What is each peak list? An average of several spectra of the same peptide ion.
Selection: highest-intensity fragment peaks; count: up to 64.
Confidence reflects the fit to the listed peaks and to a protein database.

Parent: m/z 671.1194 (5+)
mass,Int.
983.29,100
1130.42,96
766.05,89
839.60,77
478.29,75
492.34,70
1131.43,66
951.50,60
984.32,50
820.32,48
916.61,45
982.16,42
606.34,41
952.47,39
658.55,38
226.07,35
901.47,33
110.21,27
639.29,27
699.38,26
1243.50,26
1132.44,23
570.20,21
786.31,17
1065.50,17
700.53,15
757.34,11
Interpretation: MQPGYDHSYYFIATFVDDHIAHHAQFLK (0.90)
Molecular formula: C157H215N39O42S
Monoisotopic mass: 3350.5608 Da
Backbone bonds with an ion: 5 of 27
Order not fixed by the main ion series: M1-F11, I12-T14, V16-I20, A21-H23, A24-K28
Interpreted peaks: 110.21: immonium H, 606.34: y5, 766.05: y13^2, 839.60: y14^2, 951.50: y8, 952.47: y8 isotope, 982.16: y17^2

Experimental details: Source organism: Zea mays. Peptide fragmentation: HCD. Low-resolution MS/MS; allow 0.5 m/z on fragment masses.